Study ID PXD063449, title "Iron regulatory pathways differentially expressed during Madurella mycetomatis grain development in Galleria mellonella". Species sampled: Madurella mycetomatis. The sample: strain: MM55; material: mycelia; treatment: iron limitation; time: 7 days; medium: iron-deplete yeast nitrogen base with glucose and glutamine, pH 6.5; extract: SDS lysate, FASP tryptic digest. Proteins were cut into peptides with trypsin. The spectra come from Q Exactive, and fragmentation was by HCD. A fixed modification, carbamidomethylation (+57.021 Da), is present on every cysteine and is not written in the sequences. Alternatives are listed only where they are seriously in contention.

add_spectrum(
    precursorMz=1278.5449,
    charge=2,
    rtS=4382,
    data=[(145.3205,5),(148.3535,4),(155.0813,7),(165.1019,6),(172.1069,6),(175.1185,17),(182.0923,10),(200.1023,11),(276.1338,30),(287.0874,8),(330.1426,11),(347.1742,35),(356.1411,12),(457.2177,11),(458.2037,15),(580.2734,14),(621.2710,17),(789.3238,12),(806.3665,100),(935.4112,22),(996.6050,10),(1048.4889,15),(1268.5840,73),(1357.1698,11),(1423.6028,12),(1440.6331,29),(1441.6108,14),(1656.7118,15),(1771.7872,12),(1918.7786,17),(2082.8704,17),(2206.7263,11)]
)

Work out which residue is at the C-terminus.
That is arginine (R).

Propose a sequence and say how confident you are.
QAFQYFDTDGDGYIEPEEFER
Confidence: 0.99

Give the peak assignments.
175.1185 y1, 580.2734 y4, 806.3665 y6, 935.4112 y7, 1048.4889 y8, 1268.5840 y10, 1440.6331 y12, 1656.7118 y14, 1918.7786 y16, 200.1023 b2, 347.1742 b3, 1423.6028 y12-NH3, 182.0923 b2-H2O, 330.1426 b3-NH3, 457.2177 b4-H2O, 458.2037 b4-NH3, 621.2710 b5-NH3, 172.1069 a2, 276.1338 int(FQ)

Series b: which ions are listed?
b2 and b3.